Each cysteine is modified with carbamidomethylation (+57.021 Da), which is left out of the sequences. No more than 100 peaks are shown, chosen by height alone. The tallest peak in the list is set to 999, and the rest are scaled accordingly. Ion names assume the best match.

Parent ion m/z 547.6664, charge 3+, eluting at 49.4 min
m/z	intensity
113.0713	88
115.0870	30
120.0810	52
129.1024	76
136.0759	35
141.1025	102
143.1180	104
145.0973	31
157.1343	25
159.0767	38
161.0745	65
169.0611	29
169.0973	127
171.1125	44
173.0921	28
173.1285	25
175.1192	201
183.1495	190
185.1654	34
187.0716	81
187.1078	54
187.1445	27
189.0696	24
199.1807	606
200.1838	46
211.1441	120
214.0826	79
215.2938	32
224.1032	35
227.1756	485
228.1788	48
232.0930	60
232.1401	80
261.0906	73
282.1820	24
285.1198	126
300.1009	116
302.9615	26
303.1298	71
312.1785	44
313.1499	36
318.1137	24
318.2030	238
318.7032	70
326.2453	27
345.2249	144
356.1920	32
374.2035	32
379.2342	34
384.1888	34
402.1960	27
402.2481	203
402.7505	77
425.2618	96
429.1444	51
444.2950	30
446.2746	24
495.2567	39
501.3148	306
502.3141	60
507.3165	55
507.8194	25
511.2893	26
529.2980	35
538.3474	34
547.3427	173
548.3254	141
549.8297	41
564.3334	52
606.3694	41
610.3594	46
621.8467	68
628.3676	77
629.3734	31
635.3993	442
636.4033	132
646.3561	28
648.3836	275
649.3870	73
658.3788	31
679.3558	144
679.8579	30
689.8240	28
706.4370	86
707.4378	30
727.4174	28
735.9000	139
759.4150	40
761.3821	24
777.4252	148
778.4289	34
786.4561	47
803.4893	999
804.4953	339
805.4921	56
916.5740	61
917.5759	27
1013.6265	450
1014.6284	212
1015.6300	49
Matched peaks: 803.4893 is y7+, 199.1807 is a2+, 227.1756 is b2+, 1013.6265 is y9+, 635.3993 is y5+, 804.4953 is y7+ isotope, 318.2030 is y5++, 1014.6284 is y9+ isotope, 402.2481 is y7++, 175.1192 is y1+, 183.1495 is internal PL-CO, 636.4033 is y5+ isotope, 169.0973 is internal AP, 211.1441 is internal PL, 141.1025 is internal AP-CO, 425.2618 is y3+, 706.4370 is y6+, 214.0826 is internal SGS-H2O, 402.7505 is y7++ isotope, 628.3676 is b7+, 303.1298 is internal SGSA, 318.7032 is y5++ isotope, 916.5740 is y8+, 232.0930 is internal SGS, 805.4921 is y7+ 2nd isotope, 507.3165 is y9++, 187.1078 is internal VS, 1015.6300 is y9+ 2nd isotope, 228.1788 is b2+ isotope, 786.4561 is y7-NH3+, 610.3594 is b7-H2O+, 200.1838 is a2+ isotope, 312.1785 is y2+, 159.0767 is internal SA, 313.1499 is internal GSAP, 538.3474 is y4+, 379.2342 is internal APLP, 658.3788 is y13++, 629.3734 is internal PAPILH, 707.4378 is y6+ isotope, 917.5759 is y8+ isotope, 326.2453 is b3+, 507.8194 is y9++ isotope, 282.1820 is internal APL
Hits:
#1 LLVSGSAPLPAPILHR (99%)
Modified residues: none | Elemental formula: C76H129N21O19 | Monoisotopic mass: 1639.9774 Da | Backbone bonds with an ion: 11 of 15 | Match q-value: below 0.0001 | Observed mass: 1639.977 Da | Order taken from the database: S4-A7

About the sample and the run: Taxonomy: Frankia alni ACN14a. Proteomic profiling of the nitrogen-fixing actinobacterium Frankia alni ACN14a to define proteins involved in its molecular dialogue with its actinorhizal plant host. Conditions of this sample: strain: ACN14a. Digestion enzyme: trypsin. The measurements were made on Q Exactive.